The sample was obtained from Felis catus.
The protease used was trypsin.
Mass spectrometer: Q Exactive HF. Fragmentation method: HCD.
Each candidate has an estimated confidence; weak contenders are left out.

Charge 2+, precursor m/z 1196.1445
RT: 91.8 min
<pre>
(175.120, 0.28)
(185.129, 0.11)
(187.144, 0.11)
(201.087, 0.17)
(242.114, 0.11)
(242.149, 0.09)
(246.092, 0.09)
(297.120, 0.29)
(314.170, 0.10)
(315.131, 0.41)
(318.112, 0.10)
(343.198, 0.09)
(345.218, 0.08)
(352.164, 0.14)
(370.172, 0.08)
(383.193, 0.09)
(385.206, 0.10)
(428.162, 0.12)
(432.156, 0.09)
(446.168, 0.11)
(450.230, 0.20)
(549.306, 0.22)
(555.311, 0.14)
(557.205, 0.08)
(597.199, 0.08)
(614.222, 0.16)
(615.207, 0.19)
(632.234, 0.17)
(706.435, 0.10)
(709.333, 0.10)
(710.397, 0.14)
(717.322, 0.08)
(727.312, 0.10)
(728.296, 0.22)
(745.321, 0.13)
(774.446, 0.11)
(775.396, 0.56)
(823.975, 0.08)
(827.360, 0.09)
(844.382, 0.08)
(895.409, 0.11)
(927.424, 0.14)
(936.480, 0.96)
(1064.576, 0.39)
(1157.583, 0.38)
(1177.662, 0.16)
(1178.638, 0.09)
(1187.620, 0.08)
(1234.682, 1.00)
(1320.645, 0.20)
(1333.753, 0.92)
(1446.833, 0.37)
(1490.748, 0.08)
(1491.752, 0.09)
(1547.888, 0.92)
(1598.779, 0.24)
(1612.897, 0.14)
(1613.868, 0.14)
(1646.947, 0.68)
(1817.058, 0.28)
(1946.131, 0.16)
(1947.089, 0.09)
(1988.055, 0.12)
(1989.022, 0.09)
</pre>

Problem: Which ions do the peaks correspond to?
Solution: 175.12 y1, 201.09 b2, 246.09 internal-NM, 297.12 b3-18, 315.13 b3, 318.11 internal-MEG, 428.16 b4-18, 432.16 internal-NMEG, 446.17 b4, 557.21 b5-18, 614.22 b6-18, 615.21 b6-17, 632.23 b6, 717.32 a7, 727.31 b7-18, 728.30 b7-17, 745.32 b7, 774.45 y14^2, 823.98 y15^2, 827.36 b8-17, 844.38 b8, 927.42 b9-18, 936.48 y8, 1064.58 y9, 1157.58 b11, 1177.66 y10, 1187.62 precursor-17^2, 1234.68 y11, 1333.75 y12, 1446.83 y13, 1547.89 y14, 1646.95 y15, 1817.06 y17

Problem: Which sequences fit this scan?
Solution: EANMEGIVTIVGLKPETTYAVR
Confidence in the match: near certain
Could also be: nothing close

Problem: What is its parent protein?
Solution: Neural cell adhesion molecule 1 (NCAM1, A0ABI7ZJP6), residues 563 to 584 (other genes whose proteins hold it: 1).

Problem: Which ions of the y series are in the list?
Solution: y1, y8, y9, y10, y11, y12, y13, y14, y15 and y17.

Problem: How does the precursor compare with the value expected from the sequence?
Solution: By calculation the m/z is 1196.1330, which means an error of +9.6 ppm.